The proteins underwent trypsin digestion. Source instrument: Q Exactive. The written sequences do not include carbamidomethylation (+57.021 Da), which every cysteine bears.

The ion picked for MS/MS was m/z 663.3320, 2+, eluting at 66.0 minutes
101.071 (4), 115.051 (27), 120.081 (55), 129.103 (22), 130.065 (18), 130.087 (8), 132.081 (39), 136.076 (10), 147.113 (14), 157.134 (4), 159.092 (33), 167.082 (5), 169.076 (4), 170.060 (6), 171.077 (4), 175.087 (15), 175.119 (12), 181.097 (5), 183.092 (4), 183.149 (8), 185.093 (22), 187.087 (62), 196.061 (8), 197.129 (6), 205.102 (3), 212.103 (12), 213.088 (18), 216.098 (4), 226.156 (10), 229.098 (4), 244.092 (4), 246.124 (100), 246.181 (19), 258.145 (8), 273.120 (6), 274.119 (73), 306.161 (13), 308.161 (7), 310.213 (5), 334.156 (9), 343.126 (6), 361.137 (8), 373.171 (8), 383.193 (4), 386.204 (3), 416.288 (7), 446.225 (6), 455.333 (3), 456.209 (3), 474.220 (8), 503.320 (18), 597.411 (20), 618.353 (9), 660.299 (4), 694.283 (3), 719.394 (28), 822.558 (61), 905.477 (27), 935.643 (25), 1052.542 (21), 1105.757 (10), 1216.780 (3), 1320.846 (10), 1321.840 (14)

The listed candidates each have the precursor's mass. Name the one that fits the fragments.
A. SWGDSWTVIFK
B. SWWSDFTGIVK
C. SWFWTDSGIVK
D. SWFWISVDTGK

Candidate C.

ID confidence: very strong
Marked peaks:
147.113 → y_1
246.181 → y_2
416.288 → y_4
503.320 → y_5
719.394 → y_7
905.477 → y_8
1052.542 → y_9
274.119 → b_2
129.103 → y_1-H2O
130.087 → y_1-NH3
246.124 → a_2
258.145 → SGI internal
306.161 → WF-CO internal
334.156 → WF internal
361.137 → TDSG internal
373.171 → DSGI internal
120.081 → imm F
159.092 → imm W
Another precursor seems to contribute: DPLGTAISQGILPKPVIIR/3 at m/z 663.40, with y_1 175.119, b_2 213.088, b_4 383.193, y_5 597.411, y_7 822.558, y_8 935.643, y_12 1320.846